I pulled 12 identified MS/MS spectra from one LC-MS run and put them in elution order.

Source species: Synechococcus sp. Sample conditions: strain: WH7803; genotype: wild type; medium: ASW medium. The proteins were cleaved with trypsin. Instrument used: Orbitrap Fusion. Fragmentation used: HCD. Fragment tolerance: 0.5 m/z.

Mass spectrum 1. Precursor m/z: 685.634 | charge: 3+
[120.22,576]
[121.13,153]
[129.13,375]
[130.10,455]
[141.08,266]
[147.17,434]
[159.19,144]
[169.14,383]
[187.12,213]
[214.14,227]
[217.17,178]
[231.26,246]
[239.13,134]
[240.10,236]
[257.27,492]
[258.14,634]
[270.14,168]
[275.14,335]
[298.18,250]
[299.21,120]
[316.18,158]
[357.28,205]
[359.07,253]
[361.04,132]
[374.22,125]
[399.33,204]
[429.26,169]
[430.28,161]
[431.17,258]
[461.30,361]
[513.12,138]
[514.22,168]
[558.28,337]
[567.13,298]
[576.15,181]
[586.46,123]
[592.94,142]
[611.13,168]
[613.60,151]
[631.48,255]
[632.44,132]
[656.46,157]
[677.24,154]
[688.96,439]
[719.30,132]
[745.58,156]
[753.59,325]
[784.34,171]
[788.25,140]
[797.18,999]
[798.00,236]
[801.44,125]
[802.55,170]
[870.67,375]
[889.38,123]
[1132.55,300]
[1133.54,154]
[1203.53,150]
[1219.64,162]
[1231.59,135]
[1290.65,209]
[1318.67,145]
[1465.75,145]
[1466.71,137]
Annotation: 120.22 (imm. F); 129.13 (y1-H2O); 130.10 (y1-NH3); 147.17 (y1); 159.19 (a2); 169.14 (b2-H2O); 187.12 (b2); 231.26 (y4^2); 257.27 (y2-H2O); 258.14 (y2-NH3); 275.14 (y2); 298.18 (b3-H2O); 316.18 (b3); 357.28 (y3-NH3); 374.22 (y3); 461.30 (y4); 558.28 (y5-H2O or y10-H2O^2); 567.13 (y10^2); 576.15 (y5); 631.48 (y11^2); 688.96 (y12^2); 753.59 (y13^2); 797.18 (y14^2); 870.67 (y15^2)
Potential peptides:
1. EGEFSEDQSRDAQDSVQK - 0.99
PTMs: none
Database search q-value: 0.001
Measured neutral mass: 2053.880 Da

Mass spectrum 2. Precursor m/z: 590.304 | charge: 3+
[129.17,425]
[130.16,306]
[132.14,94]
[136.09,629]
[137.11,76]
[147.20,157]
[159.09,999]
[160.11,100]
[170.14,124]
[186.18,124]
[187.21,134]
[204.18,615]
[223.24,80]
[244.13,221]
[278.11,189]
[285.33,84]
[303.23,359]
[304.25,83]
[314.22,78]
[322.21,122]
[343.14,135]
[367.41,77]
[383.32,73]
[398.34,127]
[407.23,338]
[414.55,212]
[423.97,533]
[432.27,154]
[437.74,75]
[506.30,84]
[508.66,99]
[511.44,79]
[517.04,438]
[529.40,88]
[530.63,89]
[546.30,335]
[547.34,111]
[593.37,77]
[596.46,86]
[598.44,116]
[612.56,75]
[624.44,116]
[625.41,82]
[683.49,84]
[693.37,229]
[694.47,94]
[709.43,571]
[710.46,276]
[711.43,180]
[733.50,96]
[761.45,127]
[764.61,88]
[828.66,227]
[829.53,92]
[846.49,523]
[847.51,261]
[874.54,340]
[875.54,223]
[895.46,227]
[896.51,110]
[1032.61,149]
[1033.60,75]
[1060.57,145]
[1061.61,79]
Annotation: 129.17 (y1-H2O); 136.09 (imm. Y); 147.20 (y1); 159.09 (imm. W); 186.18 (y2-H2O); 204.18 (y2); 303.23 (y3); 398.34 (b3); 432.27 (y4); 437.74 (b7^2); 546.30 (y5); 547.34 (y5 iso1); 596.46 (a5); 612.56 (b9^2); 624.44 (b5); 683.49 (a6); 693.37 (b6-H2O); 694.47 (b6-H2O iso1); 709.43 (y6); 710.46 (y6 iso1); 764.61 (y12^2); 828.66 (y13^2); 874.54 (b7); 875.54 (b7 iso1); 895.46 (y7); 896.51 (y7 iso1); 1060.57 (b8); 1061.61 (b8 iso1)
Potential peptides:
1. IKRPESYWYNEVGK - 0.99
PTMs: none
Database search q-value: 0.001
Measured neutral mass: 1767.890 Da

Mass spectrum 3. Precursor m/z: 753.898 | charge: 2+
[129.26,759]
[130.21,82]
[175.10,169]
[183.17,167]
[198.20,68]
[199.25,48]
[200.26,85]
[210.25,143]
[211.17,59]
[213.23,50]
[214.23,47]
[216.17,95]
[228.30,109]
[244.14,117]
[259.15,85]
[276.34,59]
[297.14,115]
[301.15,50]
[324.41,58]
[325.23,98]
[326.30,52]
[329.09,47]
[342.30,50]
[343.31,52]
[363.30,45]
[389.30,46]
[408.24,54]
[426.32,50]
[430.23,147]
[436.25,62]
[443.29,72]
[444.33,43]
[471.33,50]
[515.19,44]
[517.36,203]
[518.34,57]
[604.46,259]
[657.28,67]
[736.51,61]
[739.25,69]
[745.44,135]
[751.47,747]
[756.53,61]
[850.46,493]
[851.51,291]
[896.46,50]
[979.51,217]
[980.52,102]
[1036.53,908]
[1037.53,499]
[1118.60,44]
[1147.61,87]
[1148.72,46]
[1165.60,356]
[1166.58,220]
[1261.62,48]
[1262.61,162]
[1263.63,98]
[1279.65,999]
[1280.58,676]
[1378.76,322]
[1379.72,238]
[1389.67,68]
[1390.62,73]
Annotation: 175.10 (y1); 200.26 (a2); 210.25 (b2-H2O); 228.30 (b2); 259.15 (y2-NH3); 276.34 (y2); 325.23 (b3-NH3); 342.30 (b3); 389.30 (y3); 471.33 (b4); 517.36 (y5); 518.34 (y5 iso1); 604.46 (y6); 657.28 (b6); 751.47 (y7); 756.53 (b7); 850.46 (y8); 851.51 (y8 iso1); 979.51 (y9); 980.52 (y9 iso1); 1036.53 (y10); 1037.53 (y10 iso1); 1118.60 (b11); 1147.61 (y11-H2O); 1148.72 (y11-H2O iso1); 1165.60 (y11); 1166.58 (y11 iso1); 1261.62 (y12-H2O); 1262.61 (y12-NH3); 1263.63 (y12-NH3 iso1); 1279.65 (y12); 1280.58 (y12 iso1); 1378.76 (y13); 1379.72 (y13 iso1)
Potential peptides:
1. KVNEGEVFSGAITR - 0.99
PTMs: none
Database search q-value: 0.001
Measured neutral mass: 1505.781 Da

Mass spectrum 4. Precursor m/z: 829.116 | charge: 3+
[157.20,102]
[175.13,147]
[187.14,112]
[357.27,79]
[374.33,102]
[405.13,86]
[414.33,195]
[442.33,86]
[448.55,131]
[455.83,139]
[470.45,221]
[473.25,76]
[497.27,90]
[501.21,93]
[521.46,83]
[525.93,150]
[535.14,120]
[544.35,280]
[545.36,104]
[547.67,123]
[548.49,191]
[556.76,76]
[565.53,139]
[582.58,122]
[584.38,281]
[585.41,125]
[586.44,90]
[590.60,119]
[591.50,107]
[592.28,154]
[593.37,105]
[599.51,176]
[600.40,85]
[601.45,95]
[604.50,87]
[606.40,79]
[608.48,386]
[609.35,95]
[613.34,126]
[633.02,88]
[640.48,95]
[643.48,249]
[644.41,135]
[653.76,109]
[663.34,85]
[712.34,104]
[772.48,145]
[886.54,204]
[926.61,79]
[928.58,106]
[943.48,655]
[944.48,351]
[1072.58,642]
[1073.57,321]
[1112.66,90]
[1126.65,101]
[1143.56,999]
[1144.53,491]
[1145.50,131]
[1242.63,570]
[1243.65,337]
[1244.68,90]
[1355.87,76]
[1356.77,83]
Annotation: 157.20 (y1-H2O); 175.13 (y1); 357.27 (b3); 374.33 (y3); 414.33 (b7^2); 448.55 (b12^3); 470.45 (b4); 473.25 (y4); 544.35 (y5); 545.36 (y5 iso1); 556.76 (b10-H2O^2); 584.38 (b5); 585.41 (b5 iso1); 643.48 (y6); 644.41 (y6 iso1); 712.34 (b6); 772.48 (y7); 886.54 (y8); 926.61 (y9-NH3); 928.58 (b8); 943.48 (y9); 944.48 (y9 iso1); 1072.58 (y10); 1073.57 (y10 iso1); 1112.66 (b10-H2O); 1143.56 (y11); 1144.53 (y11 iso1); 1242.63 (y12); 1243.65 (y12 iso1); 1355.87 (y13)
Potential peptides:
1. RVTINKDTTTIVAEGNEVAVQAR - 0.99
PTMs: none
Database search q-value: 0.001
Measured neutral mass: 2484.326 Da

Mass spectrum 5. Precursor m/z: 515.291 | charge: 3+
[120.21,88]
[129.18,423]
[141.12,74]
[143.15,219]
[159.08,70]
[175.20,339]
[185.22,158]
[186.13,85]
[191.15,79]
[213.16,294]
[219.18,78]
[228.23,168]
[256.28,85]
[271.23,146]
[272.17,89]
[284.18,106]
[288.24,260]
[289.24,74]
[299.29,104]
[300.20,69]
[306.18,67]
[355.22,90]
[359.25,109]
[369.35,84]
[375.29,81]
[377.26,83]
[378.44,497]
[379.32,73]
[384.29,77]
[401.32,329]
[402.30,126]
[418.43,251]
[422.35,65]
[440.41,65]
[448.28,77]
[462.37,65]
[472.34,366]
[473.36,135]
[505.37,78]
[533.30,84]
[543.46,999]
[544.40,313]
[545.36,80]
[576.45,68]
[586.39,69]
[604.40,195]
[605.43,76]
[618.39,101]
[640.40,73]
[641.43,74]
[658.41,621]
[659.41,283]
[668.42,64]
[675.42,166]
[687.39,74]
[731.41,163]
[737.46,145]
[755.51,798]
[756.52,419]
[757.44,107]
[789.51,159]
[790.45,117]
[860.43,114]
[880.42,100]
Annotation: 120.21 (imm. F); 175.20 (y1); 228.23 (b2); 271.23 (a3 or y2-NH3); 288.24 (y2); 299.29 (b3); 369.35 (y7-H2O^2); 378.44 (y7^2); 384.29 (y3-NH3); 401.32 (y3); 402.30 (y3 iso1); 472.34 (y4); 473.36 (y4 iso1); 505.37 (a5); 533.30 (b5); 543.46 (y5); 544.40 (y5 iso1); 576.45 (a6); 586.39 (b6-H2O); 604.40 (b6); 605.43 (b6 iso1); 640.40 (y6-H2O); 641.43 (y6-NH3); 658.41 (y6); 659.41 (y6 iso1); 675.42 (b7); 737.46 (y7-H2O); 755.51 (y7); 756.52 (y7 iso1); 789.51 (b8)
Potential peptides:
1. VKAFSAANPDAALIR - 0.99
PTMs: none
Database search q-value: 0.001
Measured neutral mass: 1542.851 Da

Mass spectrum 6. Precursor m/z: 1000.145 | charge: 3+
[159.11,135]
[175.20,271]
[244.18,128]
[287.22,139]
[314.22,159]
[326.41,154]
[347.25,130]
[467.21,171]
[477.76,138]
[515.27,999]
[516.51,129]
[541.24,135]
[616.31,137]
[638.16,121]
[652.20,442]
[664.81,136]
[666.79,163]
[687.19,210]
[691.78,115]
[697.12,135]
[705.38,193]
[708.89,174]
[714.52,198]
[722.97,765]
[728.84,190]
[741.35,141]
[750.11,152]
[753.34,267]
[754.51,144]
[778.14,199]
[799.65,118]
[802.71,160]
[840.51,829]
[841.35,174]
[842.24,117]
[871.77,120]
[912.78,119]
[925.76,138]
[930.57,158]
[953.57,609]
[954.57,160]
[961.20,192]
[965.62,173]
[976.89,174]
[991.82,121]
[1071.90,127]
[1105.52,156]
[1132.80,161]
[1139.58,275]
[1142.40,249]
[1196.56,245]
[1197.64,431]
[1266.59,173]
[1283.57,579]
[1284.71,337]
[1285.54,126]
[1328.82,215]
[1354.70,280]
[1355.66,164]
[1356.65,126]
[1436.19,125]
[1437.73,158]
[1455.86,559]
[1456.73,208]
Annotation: 159.11 (imm. W); 175.20 (y1); 287.22 (b4); 347.25 (y3); 515.27 (y5); 541.24 (b8-H2O); 652.20 (y6); 687.19 (b16^2); 722.97 (b17^2); 753.34 (y7); 754.51 (y7 iso1); 778.14 (y15^2); 840.51 (y8); 841.35 (y8 iso1); 930.57 (b22^2); 953.57 (y9); 954.57 (y9 iso1); 1139.58 (y10); 1196.56 (y11); 1266.59 (y12-NH3); 1283.57 (y12); 1284.71 (y12 iso1); 1354.70 (y13); 1355.66 (y13 iso1); 1437.73 (y14-H2O); 1455.86 (y14); 1456.73 (y14 iso1)
Potential peptides:
1. AAGSGGGTSAKDELGNAVTASGWLSTHPAGDR - 0.90
PTMs: none
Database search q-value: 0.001
Measured neutral mass: 2997.413 Da

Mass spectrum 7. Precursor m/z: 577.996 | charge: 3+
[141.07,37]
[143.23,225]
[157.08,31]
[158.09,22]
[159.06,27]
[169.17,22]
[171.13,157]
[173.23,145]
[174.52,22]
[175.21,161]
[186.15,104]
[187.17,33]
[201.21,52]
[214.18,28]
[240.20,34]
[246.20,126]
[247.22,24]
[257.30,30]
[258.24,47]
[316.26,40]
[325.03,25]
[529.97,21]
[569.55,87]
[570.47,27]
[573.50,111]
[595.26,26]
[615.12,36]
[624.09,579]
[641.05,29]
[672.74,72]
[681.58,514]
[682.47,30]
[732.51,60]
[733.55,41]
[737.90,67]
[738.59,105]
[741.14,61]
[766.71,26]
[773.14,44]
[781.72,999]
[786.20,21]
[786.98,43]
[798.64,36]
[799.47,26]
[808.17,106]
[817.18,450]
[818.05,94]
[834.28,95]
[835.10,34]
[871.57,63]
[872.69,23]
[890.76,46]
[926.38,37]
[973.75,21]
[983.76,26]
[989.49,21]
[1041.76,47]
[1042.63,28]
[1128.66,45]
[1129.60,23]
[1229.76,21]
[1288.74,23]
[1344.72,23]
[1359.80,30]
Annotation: 143.23 (a2); 171.13 (b2); 175.21 (y1); 186.15 (b4^2); 240.20 (b3-H2O); 257.30 (y2-NH3); 258.24 (b3); 529.97 (y9^2); 569.55 (y5); 570.47 (y5 iso1); 573.50 (y10^2 or b11-H2O^2); 624.09 (y11^2); 681.58 (y12^2); 732.51 (y6); 737.90 (y13^2); 781.72 (y14^2); 808.17 (y15-H2O^2); 817.18 (y15^2); 871.57 (y7-NH3); 872.69 (y7-NH3 iso1); 1229.76 (y11-NH3); 1359.80 (b13)
Potential peptides:
1. VASIDTSGIRYPVVVR - 0.99
PTMs: none
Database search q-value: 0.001
From protein: Photosystem I reaction center subunit IV (psaE, A0A2P7EET6)
Protein positions: 25-40
Measured neutral mass: 1730.966 Da

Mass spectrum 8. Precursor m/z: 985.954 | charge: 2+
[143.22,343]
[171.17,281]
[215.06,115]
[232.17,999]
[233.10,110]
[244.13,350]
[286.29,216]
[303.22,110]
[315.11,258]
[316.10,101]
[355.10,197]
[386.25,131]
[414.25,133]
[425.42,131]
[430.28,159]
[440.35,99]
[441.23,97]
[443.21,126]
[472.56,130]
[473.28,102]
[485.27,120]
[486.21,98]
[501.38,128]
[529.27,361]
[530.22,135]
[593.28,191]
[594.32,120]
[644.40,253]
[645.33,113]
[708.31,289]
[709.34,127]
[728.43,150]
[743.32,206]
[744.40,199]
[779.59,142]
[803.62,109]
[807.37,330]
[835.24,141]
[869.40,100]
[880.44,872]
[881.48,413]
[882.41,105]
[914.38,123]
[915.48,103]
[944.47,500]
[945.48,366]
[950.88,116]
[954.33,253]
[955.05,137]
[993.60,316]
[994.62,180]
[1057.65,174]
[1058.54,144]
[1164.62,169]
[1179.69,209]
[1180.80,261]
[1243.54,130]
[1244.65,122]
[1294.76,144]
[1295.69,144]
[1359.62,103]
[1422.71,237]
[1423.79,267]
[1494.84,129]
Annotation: 143.22 (a2); 171.17 (b2); 215.06 (y2-NH3); 232.17 (y2); 286.29 (b3); 386.25 (a4); 414.25 (b4); 485.27 (b5); 529.27 (y9^2); 593.28 (y5); 708.31 (y6); 709.34 (y6 iso1); 728.43 (b8); 779.59 (y14^2); 807.37 (y7); 914.38 (b9); 944.47 (y8); 945.48 (y8 iso1); 1057.65 (y9); 1058.54 (y9 iso1); 1164.62 (b11); 1243.54 (y10); 1244.65 (y10 iso1)
Potential peptides:
1. AVDQAGADWIHVDVM[Oxidation]DGR - 0.99
PTMs: oxidation on M15
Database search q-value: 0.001
From protein: Ribulose-phosphate 3-epimerase (rpe, A0A2P7EG41)
Protein positions: 26-43
Measured neutral mass: 1969.893 Da

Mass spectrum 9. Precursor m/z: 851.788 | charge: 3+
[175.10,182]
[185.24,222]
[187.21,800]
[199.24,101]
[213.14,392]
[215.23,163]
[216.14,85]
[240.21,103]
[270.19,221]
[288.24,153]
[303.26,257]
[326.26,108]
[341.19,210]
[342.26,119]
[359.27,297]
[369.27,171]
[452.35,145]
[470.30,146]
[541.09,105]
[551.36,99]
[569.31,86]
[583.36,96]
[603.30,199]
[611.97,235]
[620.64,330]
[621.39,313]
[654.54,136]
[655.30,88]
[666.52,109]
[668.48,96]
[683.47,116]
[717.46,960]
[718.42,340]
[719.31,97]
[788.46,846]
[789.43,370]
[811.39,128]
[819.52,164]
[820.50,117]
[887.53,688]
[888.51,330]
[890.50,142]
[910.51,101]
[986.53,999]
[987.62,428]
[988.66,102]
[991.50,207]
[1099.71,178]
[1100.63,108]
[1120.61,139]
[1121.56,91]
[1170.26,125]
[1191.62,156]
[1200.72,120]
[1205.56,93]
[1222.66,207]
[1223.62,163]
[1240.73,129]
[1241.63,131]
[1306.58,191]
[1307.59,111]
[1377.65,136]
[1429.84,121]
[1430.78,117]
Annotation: 175.10 (y1); 187.21 (a2); 215.23 (b2); 303.26 (y2); 359.27 (y6^2); 583.36 (b6); 620.64 (b12^2); 668.48 (b13-H2O^2); 717.46 (y6); 718.42 (y6 iso1); 788.46 (y7); 789.43 (y7 iso1); 887.53 (y8); 888.51 (y8 iso1); 986.53 (y9); 987.62 (y9 iso1); 1099.71 (y10); 1100.63 (y10 iso1); 1170.26 (y22^2); 1200.72 (y11); 1222.66 (b12-NH3); 1223.62 (b12-NH3 iso1); 1429.84 (y13); 1430.78 (y13 iso1)
Potential peptides:
1. TLPDGVTVNQVDNTIVVAPTSEKR - 0.99
PTMs: none
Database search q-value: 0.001
Measured neutral mass: 2552.342 Da

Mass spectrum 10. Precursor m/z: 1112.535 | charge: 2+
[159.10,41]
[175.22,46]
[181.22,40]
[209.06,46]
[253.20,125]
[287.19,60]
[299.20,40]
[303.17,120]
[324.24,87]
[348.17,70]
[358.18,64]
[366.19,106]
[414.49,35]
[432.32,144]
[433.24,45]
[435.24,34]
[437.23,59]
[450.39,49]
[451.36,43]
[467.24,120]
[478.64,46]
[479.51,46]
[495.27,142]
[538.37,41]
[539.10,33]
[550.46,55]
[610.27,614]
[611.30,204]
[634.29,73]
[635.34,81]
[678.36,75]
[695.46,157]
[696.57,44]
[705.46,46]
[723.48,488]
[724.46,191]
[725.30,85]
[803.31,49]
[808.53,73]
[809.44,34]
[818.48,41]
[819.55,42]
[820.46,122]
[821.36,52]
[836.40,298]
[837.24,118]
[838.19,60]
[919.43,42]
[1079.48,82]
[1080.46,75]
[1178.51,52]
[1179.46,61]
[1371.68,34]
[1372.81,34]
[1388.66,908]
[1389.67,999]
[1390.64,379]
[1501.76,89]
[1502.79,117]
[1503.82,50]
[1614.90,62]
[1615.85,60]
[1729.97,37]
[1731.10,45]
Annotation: 159.10 (b2); 175.22 (y1); 287.19 (b3); 303.17 (y2); 358.18 (b4); 432.32 (y3); 433.24 (y3 iso1); 467.24 (a5); 495.27 (b5); 610.27 (b6); 611.30 (b6 iso1); 634.29 (y5); 705.46 (b7-H2O); 723.48 (b7); 724.46 (b7 iso1); 803.31 (y7-NH3); 808.53 (a8); 818.48 (b8-H2O); 819.55 (b8-NH3); 820.46 (y7); 821.36 (y7 iso1); 836.40 (b8); 837.24 (b8 iso1); 919.43 (y8); 1079.48 (y9); 1178.51 (y10); 1371.68 (y12-NH3); 1372.81 (y12-NH3 iso1); 1388.66 (y12); 1501.76 (y13); 1614.90 (y14); 1615.85 (y14 iso1); 1729.97 (y15); 1731.10 (y15 iso1)
Potential peptides:
1. SAQAHDLIPIVC[Carbamidomethyl]VGESDEQR - 0.99
PTMs: carbamidomethylation on C12
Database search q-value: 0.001
Measured neutral mass: 2223.055 Da

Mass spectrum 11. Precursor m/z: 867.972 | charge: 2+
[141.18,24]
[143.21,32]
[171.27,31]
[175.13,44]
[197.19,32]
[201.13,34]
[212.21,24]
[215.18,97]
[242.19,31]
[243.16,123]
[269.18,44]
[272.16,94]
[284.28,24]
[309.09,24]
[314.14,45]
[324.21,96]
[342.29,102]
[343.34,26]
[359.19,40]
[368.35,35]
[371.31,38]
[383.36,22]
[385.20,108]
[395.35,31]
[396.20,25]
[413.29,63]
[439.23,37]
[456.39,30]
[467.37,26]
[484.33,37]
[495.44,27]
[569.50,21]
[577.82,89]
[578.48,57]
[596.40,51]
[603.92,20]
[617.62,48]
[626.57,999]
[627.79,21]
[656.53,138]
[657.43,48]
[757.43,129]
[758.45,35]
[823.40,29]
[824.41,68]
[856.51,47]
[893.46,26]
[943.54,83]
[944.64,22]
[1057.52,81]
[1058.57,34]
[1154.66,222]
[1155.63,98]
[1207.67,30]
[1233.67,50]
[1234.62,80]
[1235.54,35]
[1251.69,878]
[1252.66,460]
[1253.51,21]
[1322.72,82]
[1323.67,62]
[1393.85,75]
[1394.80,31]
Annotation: 175.13 (y1); 215.18 (a2); 243.16 (b2); 314.14 (a3); 324.21 (b3-H2O); 342.29 (b3); 359.19 (y3); 385.20 (a4); 395.35 (b4-H2O); 413.29 (b4); 456.39 (a5); 484.33 (b5); 577.82 (y11^2); 626.57 (y12^2); 656.53 (y6); 657.43 (y6 iso1); 757.43 (y7); 758.45 (y7 iso1); 856.51 (y8); 943.54 (y9); 944.64 (y9 iso1); 1057.52 (y10); 1058.57 (y10 iso1); 1154.66 (y11); 1155.63 (y11 iso1); 1233.67 (y12-H2O); 1234.62 (y12-NH3); 1235.54 (y12-NH3 iso1); 1251.69 (y12); 1252.66 (y12 iso1); 1322.72 (y13); 1323.67 (y13 iso1); 1393.85 (y14); 1394.80 (y14 iso1)
Potential peptides:
1. ELVAAPPNSVTPAELAR - 0.99
PTMs: none
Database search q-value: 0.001
Measured neutral mass: 1733.929 Da

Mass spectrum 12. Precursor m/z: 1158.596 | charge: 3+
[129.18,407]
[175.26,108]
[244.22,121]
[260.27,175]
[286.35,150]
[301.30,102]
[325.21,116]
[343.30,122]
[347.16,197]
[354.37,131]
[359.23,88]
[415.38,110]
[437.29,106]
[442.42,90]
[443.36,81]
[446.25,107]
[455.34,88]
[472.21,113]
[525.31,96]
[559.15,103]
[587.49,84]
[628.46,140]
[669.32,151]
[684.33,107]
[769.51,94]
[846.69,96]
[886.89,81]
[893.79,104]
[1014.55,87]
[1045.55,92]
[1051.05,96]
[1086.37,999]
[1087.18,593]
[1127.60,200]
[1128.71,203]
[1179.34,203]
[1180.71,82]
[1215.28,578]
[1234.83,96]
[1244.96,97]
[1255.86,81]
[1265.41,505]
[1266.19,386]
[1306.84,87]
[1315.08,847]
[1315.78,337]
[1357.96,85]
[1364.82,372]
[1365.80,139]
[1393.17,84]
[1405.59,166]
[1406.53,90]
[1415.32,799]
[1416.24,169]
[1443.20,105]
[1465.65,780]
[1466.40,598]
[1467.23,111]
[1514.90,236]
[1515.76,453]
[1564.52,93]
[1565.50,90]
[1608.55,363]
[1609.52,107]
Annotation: 175.26 (y1); 260.27 (b2); 347.16 (b3); 446.25 (b4); 587.49 (y5); 628.46 (b6-H2O); 1014.55 (y9); 1086.37 (y20^2); 1127.60 (y10); 1179.34 (y22^2); 1265.41 (y24^2); 1315.08 (y25^2); 1465.65 (y28^2); 1514.90 (y29^2); 1564.52 (y30^2)
Potential peptides:
1. MKSVVTTVVTAADAAGRFPSQNDLEAVQGNIQR - 0.90
PTMs: none
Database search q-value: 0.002
From protein: Bleomycin hydrolase (C7K08_00675, A0A2P7EI84)
Protein positions: 1-33
Measured neutral mass: 3472.766 Da